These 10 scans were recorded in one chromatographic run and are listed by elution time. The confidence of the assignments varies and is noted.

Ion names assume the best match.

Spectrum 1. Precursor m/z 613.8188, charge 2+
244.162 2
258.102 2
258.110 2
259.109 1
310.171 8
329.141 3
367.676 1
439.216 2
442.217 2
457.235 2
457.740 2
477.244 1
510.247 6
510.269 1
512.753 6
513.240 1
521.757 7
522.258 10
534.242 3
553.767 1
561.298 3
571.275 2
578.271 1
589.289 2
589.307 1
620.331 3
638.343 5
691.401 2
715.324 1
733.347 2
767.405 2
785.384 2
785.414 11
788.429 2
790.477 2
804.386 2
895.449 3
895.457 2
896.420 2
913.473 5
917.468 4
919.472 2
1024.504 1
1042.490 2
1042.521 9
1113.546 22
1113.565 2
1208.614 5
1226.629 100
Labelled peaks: 310.17 [y2], 329.14 [int(AEQ)], 439.22 [y3], 457.24 [y7++], 457.74 [y7++ 13C], 510.25 [y4], 512.75 [y8-H2O++], 513.24 [y8-NH3++], 521.76 [y8++], 561.30 [a5], 571.28 [b5-H2O], 589.31 [b5], 620.33 [y5-H2O], 638.34 [y5], 767.41 [y6-H2O], 785.41 [y6], 788.43 [b7], 895.46 [y7-H2O], 913.47 [y7], 917.47 [b8], 1024.50 [y8-H2O], 1042.52 [y8], 1113.57 [y9], 1226.63 [precursor]
Shortlist:
1. LAEQFKAEYK | 0.99
Error: -9.2 ppm
Bond coverage: 8 of 9
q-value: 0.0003
Order not shown by the fragments: Y9-K10

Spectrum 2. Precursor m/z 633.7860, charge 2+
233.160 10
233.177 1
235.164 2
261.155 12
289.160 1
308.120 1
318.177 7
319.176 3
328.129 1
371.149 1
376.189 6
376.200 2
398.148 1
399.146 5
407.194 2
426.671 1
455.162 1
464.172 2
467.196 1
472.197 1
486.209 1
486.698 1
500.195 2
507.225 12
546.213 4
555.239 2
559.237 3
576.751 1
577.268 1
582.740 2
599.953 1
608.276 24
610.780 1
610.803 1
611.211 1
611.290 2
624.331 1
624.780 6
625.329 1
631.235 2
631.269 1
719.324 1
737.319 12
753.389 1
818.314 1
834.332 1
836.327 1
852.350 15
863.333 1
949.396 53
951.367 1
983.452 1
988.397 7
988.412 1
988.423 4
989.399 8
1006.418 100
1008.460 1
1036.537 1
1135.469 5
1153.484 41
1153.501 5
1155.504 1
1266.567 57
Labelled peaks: nothing assigned
Shortlist: no peptide assigned

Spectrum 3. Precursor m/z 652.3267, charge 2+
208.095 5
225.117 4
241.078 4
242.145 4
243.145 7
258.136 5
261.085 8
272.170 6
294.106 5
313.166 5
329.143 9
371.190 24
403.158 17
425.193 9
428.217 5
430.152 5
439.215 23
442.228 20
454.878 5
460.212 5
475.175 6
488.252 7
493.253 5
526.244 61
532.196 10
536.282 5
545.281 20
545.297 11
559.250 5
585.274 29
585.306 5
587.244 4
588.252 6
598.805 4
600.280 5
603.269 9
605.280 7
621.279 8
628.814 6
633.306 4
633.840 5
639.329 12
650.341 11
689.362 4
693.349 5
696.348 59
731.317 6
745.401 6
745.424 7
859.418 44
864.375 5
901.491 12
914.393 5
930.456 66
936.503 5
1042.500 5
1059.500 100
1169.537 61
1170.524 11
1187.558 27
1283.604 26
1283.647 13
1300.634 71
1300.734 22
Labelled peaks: 242.15 [b2], 329.14 [int(QEA)], 371.19 [b3], 425.19 [b4-NH3], 439.22 [y3], 442.23 [b4], 526.24 [y4], 585.27 [y10-H2O++], 588.25 [b5-NH3], 605.28 [b5], 639.33 [y5], 696.35 [y6], 859.42 [y7], 930.46 [y8], 1059.50 [y9], 1169.54 [y10-H2O], 1170.52 [y10-NH3], 1187.56 [y10], 1300.63 [precursor]
Shortlist:
1. LQEAYGLSYEK via the M+3 peak | 0.99
Bond coverage: 8 of 10
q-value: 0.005
Order not shown by the fragments: Y9-K11

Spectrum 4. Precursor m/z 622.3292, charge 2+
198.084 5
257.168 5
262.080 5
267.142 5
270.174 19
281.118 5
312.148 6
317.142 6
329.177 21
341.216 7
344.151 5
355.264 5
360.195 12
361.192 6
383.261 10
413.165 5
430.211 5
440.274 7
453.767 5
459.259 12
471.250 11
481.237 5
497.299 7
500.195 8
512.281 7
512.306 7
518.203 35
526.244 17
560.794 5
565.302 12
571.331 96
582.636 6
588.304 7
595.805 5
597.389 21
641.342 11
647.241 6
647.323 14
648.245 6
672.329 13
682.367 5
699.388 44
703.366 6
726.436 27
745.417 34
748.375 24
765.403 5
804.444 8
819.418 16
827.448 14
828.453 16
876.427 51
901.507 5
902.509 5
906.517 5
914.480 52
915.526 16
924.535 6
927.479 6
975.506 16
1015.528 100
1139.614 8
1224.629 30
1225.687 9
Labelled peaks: 317.14 [int(TSQ)], 329.18 [b3], 361.19 [y2], 571.33 [y4], 672.33 [b6], 682.37 [y5-NH3], 699.39 [y5], 827.45 [y6], 828.45 [y6 13C], 914.48 [y7], 1015.53 [y8]
Shortlist:
1. NLTSQQPLWR via the M+1 peak | 0.99
Bond coverage: 6 of 9
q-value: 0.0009
Order not shown by the fragments: N1-L2, P7-L8, W9-R10

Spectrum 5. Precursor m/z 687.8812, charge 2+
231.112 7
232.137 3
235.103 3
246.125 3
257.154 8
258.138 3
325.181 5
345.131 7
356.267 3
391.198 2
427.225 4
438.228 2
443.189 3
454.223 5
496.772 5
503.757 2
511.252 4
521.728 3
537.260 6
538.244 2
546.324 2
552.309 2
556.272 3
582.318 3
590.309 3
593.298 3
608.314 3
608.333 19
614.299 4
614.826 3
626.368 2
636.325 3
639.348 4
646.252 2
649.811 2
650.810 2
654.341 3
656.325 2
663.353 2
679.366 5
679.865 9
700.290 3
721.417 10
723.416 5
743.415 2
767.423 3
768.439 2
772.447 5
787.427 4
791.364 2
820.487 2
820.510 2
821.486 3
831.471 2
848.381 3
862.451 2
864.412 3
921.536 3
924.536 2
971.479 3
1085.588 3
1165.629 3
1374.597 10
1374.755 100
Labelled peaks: 258.14 [y2-NH3], 325.18 [b3], 438.23 [y3], 454.22 [b4], 537.26 [b5-H2O], 538.24 [b5-NH3], 636.33 [b6-H2O], 639.35 [y11++], 654.34 [b6], 679.37 [precursor-NH3++], 721.42 [y6], 820.49 [y7], 921.54 [y8]
Shortlist:
1. PLNETVVALYQK | 0.90
Error: -5.5 ppm
Bond coverage: 6 of 11
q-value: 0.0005
Source protein: Myosin-6 (MYH6, P13533)
Order not shown by the fragments: L2-N3, V7-L9, Y10-K12

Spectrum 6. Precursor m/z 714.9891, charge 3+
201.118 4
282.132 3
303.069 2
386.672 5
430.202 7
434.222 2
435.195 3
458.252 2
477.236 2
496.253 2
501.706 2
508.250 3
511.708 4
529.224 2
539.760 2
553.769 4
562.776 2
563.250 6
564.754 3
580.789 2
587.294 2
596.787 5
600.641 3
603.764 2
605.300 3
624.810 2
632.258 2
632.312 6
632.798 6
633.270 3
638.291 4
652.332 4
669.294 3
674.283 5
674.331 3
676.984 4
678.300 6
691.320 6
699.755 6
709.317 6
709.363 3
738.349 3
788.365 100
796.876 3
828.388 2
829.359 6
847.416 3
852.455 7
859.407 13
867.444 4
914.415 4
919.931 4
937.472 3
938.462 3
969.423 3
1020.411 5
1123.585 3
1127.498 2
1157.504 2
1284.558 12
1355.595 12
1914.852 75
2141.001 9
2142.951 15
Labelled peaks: nothing assigned
Shortlist: unknown

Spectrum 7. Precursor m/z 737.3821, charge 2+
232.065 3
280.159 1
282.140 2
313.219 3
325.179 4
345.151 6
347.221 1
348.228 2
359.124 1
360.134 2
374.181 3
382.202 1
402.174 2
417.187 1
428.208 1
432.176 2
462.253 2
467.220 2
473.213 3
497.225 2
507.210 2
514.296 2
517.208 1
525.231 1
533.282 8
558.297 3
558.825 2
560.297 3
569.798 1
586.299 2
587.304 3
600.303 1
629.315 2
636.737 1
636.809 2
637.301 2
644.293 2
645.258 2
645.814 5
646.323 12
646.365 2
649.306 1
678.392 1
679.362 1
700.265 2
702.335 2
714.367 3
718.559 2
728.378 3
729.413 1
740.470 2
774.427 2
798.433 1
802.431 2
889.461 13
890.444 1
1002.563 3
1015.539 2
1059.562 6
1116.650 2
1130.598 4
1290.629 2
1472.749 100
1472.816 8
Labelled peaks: 359.12 [b4], 525.23 [b6-H2O], 560.30 [y5], 679.36 [y13++], 728.38 [precursor-NH3++], 802.43 [y7]
Shortlist:
1. DGGELAKELENLGK via the M+1 peak | 0.50

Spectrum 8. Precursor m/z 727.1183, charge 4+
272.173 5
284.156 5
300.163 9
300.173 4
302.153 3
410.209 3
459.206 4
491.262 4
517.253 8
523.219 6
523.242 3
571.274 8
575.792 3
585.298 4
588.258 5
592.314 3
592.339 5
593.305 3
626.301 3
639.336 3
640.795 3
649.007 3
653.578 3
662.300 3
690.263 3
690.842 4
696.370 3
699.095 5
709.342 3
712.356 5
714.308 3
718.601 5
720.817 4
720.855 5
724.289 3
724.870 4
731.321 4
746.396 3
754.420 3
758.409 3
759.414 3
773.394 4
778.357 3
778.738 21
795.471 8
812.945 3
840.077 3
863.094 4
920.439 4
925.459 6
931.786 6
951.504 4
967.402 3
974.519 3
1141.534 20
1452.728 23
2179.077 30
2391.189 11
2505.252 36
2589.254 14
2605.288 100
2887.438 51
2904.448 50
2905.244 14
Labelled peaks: 272.17 [a2], 300.17 [b2], 523.22 [y4], 571.27 [y10++], 714.31 [y6-NH3], 720.86 [y13++], 724.87 [b13-NH3++], 731.32 [y6], 746.40 [y20+++], 778.74 [y21+++], 1141.53 [y10], 2391.19 [y22], 2505.25 [y23], 2589.25 [y24-NH3]
Shortlist:
1. LWTNGPIADKLQQGLQ(deam)PVVDHATC(cam)SR | 0.35
2. LWTNGPIADKLQQGLQPVVDHATC(cam)SR via the M+1 peak | 0.25
3. LWTN(deam)GPIADKLQQGLQPVVDHATC(cam)SR | 0.15

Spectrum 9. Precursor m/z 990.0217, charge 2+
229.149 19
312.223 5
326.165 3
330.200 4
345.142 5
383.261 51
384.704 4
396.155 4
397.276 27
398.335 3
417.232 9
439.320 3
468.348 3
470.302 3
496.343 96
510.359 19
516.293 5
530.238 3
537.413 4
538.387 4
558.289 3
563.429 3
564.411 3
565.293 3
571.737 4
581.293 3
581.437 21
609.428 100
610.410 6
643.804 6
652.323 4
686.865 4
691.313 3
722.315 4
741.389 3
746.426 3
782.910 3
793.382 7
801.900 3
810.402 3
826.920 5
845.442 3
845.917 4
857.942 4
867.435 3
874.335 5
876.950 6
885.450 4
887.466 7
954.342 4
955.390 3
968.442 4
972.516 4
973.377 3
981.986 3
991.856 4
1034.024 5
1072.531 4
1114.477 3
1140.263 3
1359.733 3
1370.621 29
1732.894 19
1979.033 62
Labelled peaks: 229.15 [y2], 312.22 [b3], 330.20 [y3], 383.26 [b4], 397.28 [int(IVAL)], 417.23 [y4], 468.35 [a5], 496.34 [b5], 581.44 [a6], 609.43 [b6], 867.44 [b16-NH3++], 1370.62 [y12], 1732.89 [b16-H2O], 1979.03 [precursor]
Shortlist:
1. VIVALLPDSGDRYYSTPL | 0.70

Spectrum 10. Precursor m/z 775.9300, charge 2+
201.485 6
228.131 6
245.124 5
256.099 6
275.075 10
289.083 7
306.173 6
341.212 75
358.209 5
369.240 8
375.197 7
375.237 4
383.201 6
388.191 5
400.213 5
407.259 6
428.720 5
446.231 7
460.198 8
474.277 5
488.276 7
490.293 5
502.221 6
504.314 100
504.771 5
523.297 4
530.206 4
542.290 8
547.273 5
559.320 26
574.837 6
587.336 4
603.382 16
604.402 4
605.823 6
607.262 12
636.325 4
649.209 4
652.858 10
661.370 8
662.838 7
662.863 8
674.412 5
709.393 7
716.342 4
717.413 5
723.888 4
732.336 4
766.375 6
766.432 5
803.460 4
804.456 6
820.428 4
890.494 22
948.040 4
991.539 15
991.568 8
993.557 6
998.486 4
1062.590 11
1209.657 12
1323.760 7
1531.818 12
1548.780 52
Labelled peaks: 228.13 [b2], 341.21 [b3], 358.21 [int(PFI)], 407.26 [y3], 488.28 [b4], 504.31 [y4], 542.29 [b5-NH3], 559.32 [b5], 603.38 [y5], 652.86 [y12-H2O++], 674.41 [y6], 709.39 [y13-H2O++], 766.43 [precursor-H2O++], 803.46 [y7], 804.46 [y7 13C], 890.49 [y8], 991.54 [y9], 1062.59 [y10], 1209.66 [y11]
Shortlist:
1. NILFATSEAVPFIK via the M+1 peak | 0.99
Bond coverage: 10 of 13
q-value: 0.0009
Order not shown by the fragments: N1-I2, F12-K14

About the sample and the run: Digested with trypsin.